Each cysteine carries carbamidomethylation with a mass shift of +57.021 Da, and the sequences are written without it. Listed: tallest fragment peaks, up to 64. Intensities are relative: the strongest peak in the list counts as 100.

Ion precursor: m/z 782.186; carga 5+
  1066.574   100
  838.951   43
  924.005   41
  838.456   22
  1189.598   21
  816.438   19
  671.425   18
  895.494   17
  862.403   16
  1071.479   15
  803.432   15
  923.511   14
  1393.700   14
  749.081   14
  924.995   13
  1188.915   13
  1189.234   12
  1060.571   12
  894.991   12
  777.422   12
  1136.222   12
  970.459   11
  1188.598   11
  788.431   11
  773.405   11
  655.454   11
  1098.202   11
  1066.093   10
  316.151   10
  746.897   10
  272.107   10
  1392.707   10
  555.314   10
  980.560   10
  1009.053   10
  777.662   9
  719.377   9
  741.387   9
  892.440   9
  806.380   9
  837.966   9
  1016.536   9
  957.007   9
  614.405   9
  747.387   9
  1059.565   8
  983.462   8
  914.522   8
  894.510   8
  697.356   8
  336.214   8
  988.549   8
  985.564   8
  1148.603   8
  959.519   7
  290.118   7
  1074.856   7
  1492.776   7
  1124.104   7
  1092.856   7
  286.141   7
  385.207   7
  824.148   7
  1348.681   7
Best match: VLMSALANAEHNYDMNTDELVVKEAYANEGPTLKR
Estimated confidence: probable
Lower-ranked matches: n/a
Modified residues: none; Formula: C168H268N46O57S2; Explained intensity: 16%; Backbone bonds with an ion: 12 of 34; Protein: Large ribosomal subunit protein uL22 (rplV, Q99S26); Neutral mass: 3905.894 Da
Labelled peaks: 336.21 (y6++), 614.41 (y5+), 671.43 (y6+), 788.43 (y14++), 837.97 (y15++), 894.51 (y16++), 914.52 (y8+), 1016.54 (y18++), 1098.20 (y29+++), 1124.10 (y20++), 1148.60 (y10+), 1189.60 (y21++), 1348.68 (y12+)

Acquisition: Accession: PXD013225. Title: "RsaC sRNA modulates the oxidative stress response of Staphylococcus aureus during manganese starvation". Sample origin: Staphylococcus aureus. Sample conditions: material: cytoplasmic proteins; method: label-free nanoLC-MS/MS. Cleaved with trypsin.